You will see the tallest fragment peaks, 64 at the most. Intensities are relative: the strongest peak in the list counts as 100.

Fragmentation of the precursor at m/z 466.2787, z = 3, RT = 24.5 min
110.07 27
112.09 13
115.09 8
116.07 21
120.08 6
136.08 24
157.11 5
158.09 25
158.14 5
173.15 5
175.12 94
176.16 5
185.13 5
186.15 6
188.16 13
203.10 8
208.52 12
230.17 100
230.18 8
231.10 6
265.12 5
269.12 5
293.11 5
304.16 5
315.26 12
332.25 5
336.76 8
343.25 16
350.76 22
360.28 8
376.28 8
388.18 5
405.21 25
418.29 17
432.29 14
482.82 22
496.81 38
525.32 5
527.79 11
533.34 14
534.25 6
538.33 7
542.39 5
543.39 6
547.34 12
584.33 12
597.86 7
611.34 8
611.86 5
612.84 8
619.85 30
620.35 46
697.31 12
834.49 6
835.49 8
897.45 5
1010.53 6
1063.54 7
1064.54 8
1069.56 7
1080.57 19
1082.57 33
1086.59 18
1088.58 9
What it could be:
1. (+229.16)-LK(+229.16)YETER (prob. 99%)
Molecular formula: C57[13C]8H107N13[15N]2O18
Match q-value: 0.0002
Protein: Keratin, type I cytoskeletal 20 (KRT20, P35900)
Protein positions: 157-163
Peak identities: 175.12 is y1, 304.16 is y2, 405.21 is y3, 534.25 is y4, 697.31 is y5, 527.79 is y6^2+, 343.25 is b1, 350.76 is b2^2+, 432.29 is b3^2+, 496.81 is b4^2+, 547.34 is b5^2+, 611.86 is b6^2+, 157.11 is y1-H2O, 158.09 is y1-NH3, 388.18 is y3-NH3, 538.33 is b5-H2O^2+, 315.26 is a1, 112.09 is immonium R-NH3, 136.08 is immonium Y, 230.17 is intact tag

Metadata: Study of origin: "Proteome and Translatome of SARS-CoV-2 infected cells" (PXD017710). Sample organism: Homo sapiens. Methanol/chloroform precipitation, urea lysis, LysC/trypsin digestion, C18 SepPak desalting, TMT labelling, pooling, high-pH reversed-phase fractionation (8 fractions); Q Exactive HF. Recorded for this sample: run type: fraction series; material: cells; fraction: 4. Proteolysis was carried out with trypsin. Instrument = Q Exactive HF; fragmentation = HCD.